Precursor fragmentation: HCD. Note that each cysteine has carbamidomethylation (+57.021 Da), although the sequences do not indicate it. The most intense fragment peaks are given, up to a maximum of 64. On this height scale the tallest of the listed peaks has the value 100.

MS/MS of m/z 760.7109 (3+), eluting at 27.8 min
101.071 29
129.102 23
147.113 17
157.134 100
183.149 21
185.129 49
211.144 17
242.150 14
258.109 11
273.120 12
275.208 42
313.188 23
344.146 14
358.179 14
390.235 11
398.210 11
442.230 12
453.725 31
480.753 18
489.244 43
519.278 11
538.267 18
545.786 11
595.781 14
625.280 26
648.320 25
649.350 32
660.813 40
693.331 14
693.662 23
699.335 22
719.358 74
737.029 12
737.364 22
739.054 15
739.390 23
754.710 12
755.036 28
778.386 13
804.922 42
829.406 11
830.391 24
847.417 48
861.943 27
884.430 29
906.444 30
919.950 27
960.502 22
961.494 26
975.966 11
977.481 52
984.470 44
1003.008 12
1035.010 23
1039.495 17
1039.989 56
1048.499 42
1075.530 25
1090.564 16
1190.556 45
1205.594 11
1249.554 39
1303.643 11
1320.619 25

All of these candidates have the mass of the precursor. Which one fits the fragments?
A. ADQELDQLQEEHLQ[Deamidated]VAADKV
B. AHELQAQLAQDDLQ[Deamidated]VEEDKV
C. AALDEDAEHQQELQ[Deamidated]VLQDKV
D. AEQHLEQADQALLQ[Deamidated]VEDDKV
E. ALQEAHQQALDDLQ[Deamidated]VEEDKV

Best fit: E
Looking at matched b and y ions, we get 1 for A, 13 for B, 0 for C, 0 for D and 25 for E.

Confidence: 99%
Fragment ions: [(101.071, "Q immonium"), (157.134, "a2+"), (185.129, "b2+"), (242.150, "internal LQ"), (258.109, "internal QE"), (313.188, "b3+"), (344.146, "internal LDD"), (442.230, "b4+"), (453.725, "b8++"), (480.753, "y8++"), (489.244, "b9++"), (538.267, "y9++"), (545.786, "b10++"), (595.781, "y10++"), (660.813, "b12++"), (699.335, "y18+++"), (737.029, "y19+++"), (737.364, "y19+++ 13C"), (754.710, "p-H2O+++"), (755.036, "p-NH3+++"), (778.386, "b7+"), (829.406, "y7-H2O+"), (830.391, "y7-NH3+"), (847.417, "y7+"), (884.430, "y15++"), (906.444, "b8+"), (919.950, "y16++"), (960.502, "y8+"), (975.966, "y17-NH3++"), (977.481, "b9+"), (984.470, "y17++"), (1039.495, "y18-H2O++"), (1039.989, "y18-NH3++"), (1048.499, "y18++"), (1075.530, "y9+"), (1090.564, "b10+"), (1190.556, "y10+"), (1205.594, "b11+"), (1303.643, "y11+"), (1320.619, "b12+")]